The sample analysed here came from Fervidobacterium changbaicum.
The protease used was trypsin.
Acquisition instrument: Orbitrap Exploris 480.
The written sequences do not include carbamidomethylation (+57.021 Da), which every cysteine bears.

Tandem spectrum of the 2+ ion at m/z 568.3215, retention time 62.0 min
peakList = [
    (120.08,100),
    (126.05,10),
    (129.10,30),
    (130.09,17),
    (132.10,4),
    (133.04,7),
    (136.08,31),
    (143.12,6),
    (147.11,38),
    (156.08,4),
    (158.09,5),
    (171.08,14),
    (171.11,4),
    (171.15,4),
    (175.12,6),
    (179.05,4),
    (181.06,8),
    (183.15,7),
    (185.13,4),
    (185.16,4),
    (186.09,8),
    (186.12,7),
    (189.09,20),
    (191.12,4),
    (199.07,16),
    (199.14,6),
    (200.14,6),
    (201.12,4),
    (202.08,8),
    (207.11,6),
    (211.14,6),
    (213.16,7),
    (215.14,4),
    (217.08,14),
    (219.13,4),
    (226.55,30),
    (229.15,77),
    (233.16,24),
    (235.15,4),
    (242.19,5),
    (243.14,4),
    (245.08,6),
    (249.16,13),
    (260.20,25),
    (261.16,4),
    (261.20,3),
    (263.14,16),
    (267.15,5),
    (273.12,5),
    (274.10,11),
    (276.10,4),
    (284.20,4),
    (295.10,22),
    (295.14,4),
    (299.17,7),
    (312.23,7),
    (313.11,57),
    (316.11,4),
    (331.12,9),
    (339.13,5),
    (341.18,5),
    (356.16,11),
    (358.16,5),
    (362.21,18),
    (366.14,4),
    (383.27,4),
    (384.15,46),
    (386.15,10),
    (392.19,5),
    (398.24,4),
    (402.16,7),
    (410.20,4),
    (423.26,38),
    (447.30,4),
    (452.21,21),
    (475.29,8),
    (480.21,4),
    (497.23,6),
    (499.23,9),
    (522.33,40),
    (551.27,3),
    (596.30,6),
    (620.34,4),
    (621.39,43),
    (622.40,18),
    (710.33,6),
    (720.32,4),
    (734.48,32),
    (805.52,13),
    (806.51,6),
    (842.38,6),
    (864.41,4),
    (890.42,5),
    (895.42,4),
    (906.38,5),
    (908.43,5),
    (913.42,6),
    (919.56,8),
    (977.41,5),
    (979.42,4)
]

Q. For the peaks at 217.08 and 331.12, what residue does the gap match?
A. With a residue mass of 114.04, asparagine (N) matches the gap of 114.04.

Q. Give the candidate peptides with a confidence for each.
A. ESNALVVYIK 99%

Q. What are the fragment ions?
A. 129.10 [y_1-H2O] | 130.09 [y_1-NH3] | 136.08 [imm Y] | 147.11 [y_1] | 189.09 [a_2] | 199.07 [b_2-H2O] | 217.08 [b_2] | 242.19 [y_2-H2O] | 260.20 [y_2] | 273.12 [int SNA] | 284.20 [int ALV] | 299.17 [int NAL] | 312.23 [int LVV] | 313.11 [b_3-H2O] | 331.12 [b_3] | 362.21 [int VVY] | 383.27 [int ALVV] | 384.15 [b_4-H2O] | 398.24 [int NALV] | 402.16 [b_4] | 423.26 [y_3] | 475.29 [int LVVY] | 497.23 [b_5-H2O] | 522.33 [y_4] | 596.30 [b_6-H2O] | 621.39 [y_5] | 734.48 [y_6] | 805.52 [y_7] | 919.56 [y_8]

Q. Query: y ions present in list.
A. y1, y2, y3, y4, y5, y6, y7 and y8.

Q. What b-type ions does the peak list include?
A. b2, b3 and b4.